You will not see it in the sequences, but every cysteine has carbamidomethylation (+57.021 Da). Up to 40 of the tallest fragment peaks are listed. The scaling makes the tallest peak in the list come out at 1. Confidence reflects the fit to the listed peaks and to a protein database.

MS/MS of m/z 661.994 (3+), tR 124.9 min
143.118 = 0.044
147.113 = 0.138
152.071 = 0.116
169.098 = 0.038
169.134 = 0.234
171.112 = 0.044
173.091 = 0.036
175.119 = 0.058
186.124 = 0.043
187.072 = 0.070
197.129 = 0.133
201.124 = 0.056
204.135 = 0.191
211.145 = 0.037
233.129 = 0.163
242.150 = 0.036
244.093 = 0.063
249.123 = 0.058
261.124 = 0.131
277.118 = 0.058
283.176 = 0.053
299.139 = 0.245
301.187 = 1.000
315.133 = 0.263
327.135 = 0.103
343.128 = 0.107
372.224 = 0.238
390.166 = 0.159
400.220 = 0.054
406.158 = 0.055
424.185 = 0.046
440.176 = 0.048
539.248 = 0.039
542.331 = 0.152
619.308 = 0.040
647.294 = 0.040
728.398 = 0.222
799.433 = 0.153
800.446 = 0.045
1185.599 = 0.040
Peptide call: YYP[Oxidation]VPYESGLAGEGLAPGK (weak, 55%); YYPVP[Oxidation]YESGLAGEGLAPGK (very weak, 15%); other (very weak, 30%)
The fragments leave the site open.
Peak annotations (best match):
143.118 = 0.044 int(GL-CO)
147.113 = 0.138 y(1)
152.071 = 0.116 ?
169.098 = 0.038 int(AP)
169.134 = 0.234 int(VP-CO)
171.112 = 0.044 int(GL)
173.091 = 0.036 ?
175.119 = 0.058 ?
186.124 = 0.043 y(2)-H2O
187.072 = 0.070 int(GE)
197.129 = 0.133 int(VP)
201.124 = 0.056 ?
204.135 = 0.191 y(2)
211.145 = 0.037 ?
233.129 = 0.163 int(PY-CO)
242.150 = 0.036 int(GLA)
244.093 = 0.063 int(GEG)
249.123 = 0.058 int(YP[Oxidation]-CO)
261.124 = 0.131 int(PY)
277.118 = 0.058 int(YP[Oxidation])
283.176 = 0.053 y(3)-H2O
299.139 = 0.245 a(2)
301.187 = 1.000 y(3)
315.133 = 0.263 ?
327.135 = 0.103 b(2)
343.128 = 0.107 ?
372.224 = 0.238 y(4)
390.166 = 0.159 int(PYE)
400.220 = 0.054 y(9)^2
406.158 = 0.055 ?
424.185 = 0.046 ?
440.176 = 0.048 ?
539.248 = 0.039 b(4)
542.331 = 0.152 y(6)
619.308 = 0.040 ?
647.294 = 0.040 ?
728.398 = 0.222 y(8)
799.433 = 0.153 y(9)
800.446 = 0.045 ?
1185.599 = 0.040 ?

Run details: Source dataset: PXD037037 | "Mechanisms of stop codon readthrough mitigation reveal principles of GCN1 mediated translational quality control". The study's record names Caenorhabditis elegans and Homo sapiens. Peptides were generated by digestion with trypsin. The instrument in this experiment was Q Exactive HF; ions were fragmented by HCD.